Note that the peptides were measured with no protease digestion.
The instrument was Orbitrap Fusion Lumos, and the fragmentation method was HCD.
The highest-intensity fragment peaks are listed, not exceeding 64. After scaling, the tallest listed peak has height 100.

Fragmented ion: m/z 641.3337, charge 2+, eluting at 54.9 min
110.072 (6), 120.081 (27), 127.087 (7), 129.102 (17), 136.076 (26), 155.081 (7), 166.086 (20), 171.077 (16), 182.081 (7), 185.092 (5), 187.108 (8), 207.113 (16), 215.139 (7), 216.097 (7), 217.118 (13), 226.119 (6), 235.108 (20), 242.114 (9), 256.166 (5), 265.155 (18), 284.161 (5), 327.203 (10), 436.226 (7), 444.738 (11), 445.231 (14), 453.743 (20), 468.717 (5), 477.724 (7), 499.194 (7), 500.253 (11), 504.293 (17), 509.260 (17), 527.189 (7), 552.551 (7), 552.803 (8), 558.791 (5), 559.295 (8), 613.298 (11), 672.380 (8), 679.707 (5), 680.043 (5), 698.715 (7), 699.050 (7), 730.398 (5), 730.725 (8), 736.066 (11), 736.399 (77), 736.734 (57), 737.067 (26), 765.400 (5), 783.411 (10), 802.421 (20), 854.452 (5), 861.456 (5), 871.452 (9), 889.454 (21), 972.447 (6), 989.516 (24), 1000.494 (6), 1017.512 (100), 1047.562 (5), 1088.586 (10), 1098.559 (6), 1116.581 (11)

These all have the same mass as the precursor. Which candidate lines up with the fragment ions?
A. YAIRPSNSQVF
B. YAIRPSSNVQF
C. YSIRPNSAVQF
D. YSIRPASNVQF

Answer: A

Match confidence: 99%
Assignments:
mz,ion
120.08,immonium F
136.08,immonium Y
166.09,y1
185.09,PS internal
207.11,a2
216.10,SQ internal
235.11,b2
265.16,y2
436.23,b8-H2O++
445.23,b8++
500.25,b9-H2O++
504.29,b4
509.26,b9++
558.79,b10++
613.30,PSNSQV internal
802.42,b7
861.46,a8
889.45,b8
989.52,a9
1000.49,b9-NH3
1017.51,b9
1047.56,y9
1088.59,a10
1116.58,b10